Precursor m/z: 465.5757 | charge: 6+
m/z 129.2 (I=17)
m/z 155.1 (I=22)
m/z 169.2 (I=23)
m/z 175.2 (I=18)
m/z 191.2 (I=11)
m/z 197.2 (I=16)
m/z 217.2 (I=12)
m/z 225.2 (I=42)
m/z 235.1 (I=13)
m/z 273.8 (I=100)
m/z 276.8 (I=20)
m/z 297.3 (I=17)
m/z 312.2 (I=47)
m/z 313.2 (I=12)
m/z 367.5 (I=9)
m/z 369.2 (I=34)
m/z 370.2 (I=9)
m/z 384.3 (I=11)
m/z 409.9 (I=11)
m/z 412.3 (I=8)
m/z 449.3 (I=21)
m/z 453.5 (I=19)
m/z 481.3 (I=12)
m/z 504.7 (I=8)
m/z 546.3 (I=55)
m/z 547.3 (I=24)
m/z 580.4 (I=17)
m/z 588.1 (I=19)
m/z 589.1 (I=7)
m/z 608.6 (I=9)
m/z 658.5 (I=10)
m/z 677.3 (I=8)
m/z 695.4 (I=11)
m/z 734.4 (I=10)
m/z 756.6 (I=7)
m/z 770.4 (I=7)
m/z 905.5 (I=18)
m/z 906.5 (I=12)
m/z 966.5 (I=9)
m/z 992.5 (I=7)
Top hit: ESIPAKSPVPGVDPVVSHSPFDPHHR
Chance of being right: 90%
Modifications: none; Chemical formula: C125H190N36O37; Calculated monoisotopic mass: 2787.4093 Da; Error: +0.5 ppm; Explained intensity: 55%; Backbone bonds with an ion: 9 of 25; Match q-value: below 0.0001; Source protein: Nuclear receptor corepressor 1 (Ncor1, Q5RIM6); Location: 1535-1560; Taxon: Mus musculus; Neutral mass: 2787.411 Da; Order not shown by the fragments: E1-S2, I3-D13, P14-V15, V16-H18, P20-D22
Matched peaks: y1 +R 175.2 | y2 +H 312.2 | y3 +H 449.3 | y3(2+) 225.2 | y4 +P 546.3 | y4(2+) 273.8 | y7 +PFD 905.5 | y7(2+) 453.5 | y8 +S 992.5 | y11(2+) +VSH 658.5 | y13(2+) +PV 756.6 | y13(3+) 504.7 | b2 +ES 217.2 | b7-H2O 695.4 | y4 iso1 547.3 | y7 iso1 906.5

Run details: The sample is from Mus musculus. Sample details: strain: TX1072 female embryonic stem cell line or derived clone; material: embryonic stem cell nuclear extract; extract: anti-FLAG immunoprecipitation, on-bead digest. Enzyme used for proteolysis: trypsin. The mass spectrometer used was Orbitrap Fusion, with HCD as the fragmentation method. MS2 resolution: low (0.5 m/z tolerance).